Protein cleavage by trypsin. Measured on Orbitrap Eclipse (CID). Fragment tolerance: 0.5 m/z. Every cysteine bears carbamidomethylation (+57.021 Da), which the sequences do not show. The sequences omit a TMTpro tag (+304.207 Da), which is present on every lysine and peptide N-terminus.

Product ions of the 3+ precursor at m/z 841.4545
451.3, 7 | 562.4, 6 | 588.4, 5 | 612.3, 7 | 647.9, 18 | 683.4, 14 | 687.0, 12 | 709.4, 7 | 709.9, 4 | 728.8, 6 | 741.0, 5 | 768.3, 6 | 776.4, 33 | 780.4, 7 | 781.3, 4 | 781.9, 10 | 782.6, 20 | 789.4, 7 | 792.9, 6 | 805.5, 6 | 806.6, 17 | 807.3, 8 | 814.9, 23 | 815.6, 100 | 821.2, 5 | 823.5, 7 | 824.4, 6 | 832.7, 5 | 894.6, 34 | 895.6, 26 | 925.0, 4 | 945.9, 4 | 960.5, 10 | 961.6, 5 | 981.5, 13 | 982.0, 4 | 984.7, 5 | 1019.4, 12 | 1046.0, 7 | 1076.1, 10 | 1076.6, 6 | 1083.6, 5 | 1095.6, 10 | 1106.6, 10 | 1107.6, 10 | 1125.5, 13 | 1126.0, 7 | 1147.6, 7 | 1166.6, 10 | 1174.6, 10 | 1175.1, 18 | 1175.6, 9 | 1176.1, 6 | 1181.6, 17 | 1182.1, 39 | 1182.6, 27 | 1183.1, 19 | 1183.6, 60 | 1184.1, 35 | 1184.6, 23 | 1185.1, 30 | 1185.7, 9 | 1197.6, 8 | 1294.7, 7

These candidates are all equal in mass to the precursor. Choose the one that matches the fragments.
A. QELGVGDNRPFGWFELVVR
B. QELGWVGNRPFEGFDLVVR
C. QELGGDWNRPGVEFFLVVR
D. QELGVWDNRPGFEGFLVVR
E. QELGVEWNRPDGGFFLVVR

The peptide is QELGVEWNRPDGGFFLVVR (E). Totals of matched b and y ions: 6 for A, 8 for B, 10 for C, 7 for D and 14 for E.

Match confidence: 99%
Fragment ions: y8 at 894.6; b11^2 at 814.9; b17^2 at 1125.5; y17^2 at 981.5; b15^2 at 1019.4; y10 at 1106.6; b18^2 at 1174.6; b6 at 960.5; y13^2 at 781.9; y6 at 780.4; b2 at 562.4; b6 iso1 at 961.6; y6 iso1 at 781.3